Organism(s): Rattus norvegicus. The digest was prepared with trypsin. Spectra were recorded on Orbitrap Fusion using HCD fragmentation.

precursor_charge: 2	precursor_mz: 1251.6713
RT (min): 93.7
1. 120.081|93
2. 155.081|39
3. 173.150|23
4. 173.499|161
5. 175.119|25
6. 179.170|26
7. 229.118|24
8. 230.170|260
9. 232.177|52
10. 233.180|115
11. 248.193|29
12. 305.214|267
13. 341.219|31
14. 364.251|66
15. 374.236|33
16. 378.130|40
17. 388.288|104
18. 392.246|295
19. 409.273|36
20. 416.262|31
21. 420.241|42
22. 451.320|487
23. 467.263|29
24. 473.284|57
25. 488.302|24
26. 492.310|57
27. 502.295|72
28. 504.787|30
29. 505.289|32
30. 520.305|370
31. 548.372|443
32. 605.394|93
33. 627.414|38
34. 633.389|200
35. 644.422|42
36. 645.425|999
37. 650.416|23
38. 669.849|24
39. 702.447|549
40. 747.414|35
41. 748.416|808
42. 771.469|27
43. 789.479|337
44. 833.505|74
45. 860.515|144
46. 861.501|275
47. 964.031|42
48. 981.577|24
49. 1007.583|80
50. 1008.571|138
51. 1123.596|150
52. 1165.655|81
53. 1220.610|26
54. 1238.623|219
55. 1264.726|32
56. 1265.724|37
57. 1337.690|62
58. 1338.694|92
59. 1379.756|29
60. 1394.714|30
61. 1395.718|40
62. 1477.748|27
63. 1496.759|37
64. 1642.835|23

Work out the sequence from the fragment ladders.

The precursor at m/z 1251.6713 with charge 2+ has a neutral mass of 2501.328 Da.

y ladder, read from the C-terminal end, beginning with water plus a proton (19.018):
y1 451.320: +432.302 = K(+304.21)
y2 548.372: +97.052 = P
y3 645.425: +97.053 = P
y4 702.447: +57.022 = G
y5 789.479: +87.032 = S
y6 860.515: +71.036 = A
y7 1007.583: +147.068 = F
y9 1165.655: +158.072 = a gap (could be A + S, or G + T, in either order)
y10 1264.726: +99.071 = V
y11 1379.756: +115.030 = D
From: last y ion; to: whole peptide (MH+); difference: 1122.58 = unidentified residues

b ladder (N-terminus first), start = proton (1.007):
b1 392.246: +391.239 = S with the terminal +304.21
b2 520.305: +128.059 = Q
b3 633.389: +113.084 = L/I
b4 748.416: +115.027 = D
b5 861.501: +113.085 = L/I
b6 1008.571: +147.070 = F
b7 1123.596: +115.025 = D
b8 1238.623: +115.027 = D
b9 1337.690: +99.067 = V
b10 1394.714: +57.024 = G
b12 1642.835: +248.121 = a gap (could be F + T, in either order)

From b 1394.714, y 1007.583 and the neutral mass: 101.05 = T

The peptide that matches is [+304.2071]-SQLDLFDDVGTFASGPPK[+304.2071], with a calculated mass of 2501.330 Da. The mass differences alone cannot distinguish L from I.

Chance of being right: 0.99
Marked peaks: 120.081 = immonium F, 155.081 = internal GP, 229.118 = internal LD, 305.214 = whole tag, 364.251 = a1, 378.130 = internal FDD, 392.246 = b1, 451.320 = y1, 492.310 = a2, 502.295 = b2-H2O, 520.305 = b2, 548.372 = y2, 605.394 = a3, 627.414 = y3-H2O, 633.389 = b3, 645.425 = y3, 702.447 = y4, 748.416 = b4, 771.469 = y5-H2O, 789.479 = y5, 833.505 = a5, 860.515 = y6, 861.501 = b5, 1007.583 = y7, 1008.571 = b6, 1123.596 = b7, 1165.655 = y9, 1220.610 = b8-H2O, 1238.623 = b8, 1264.726 = y10, 1265.724 = y10 M+1, 1337.690 = b9, 1338.694 = b9 M+1, 1379.756 = y11, 1394.714 = b10, 1395.718 = b10 M+1, 1477.748 = b11-H2O, 1642.835 = b12